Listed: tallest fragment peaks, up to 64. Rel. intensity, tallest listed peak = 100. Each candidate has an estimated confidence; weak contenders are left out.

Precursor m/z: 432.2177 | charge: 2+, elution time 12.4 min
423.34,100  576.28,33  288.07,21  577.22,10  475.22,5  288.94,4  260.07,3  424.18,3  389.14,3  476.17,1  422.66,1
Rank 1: EASCKTPK (confidence 65%)
Matched peaks:
- 288.07: b3
- 423.34: precursor-H2O^2
- 576.28: y5
- 577.22: y5+i

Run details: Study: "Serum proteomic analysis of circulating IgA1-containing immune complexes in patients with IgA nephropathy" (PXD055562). The sample material stems from Homo sapiens. Cleaved with trypsin. Recorded on LTQ Orbitrap Velos. Expect fragment mass errors of up to 0.5 m/z.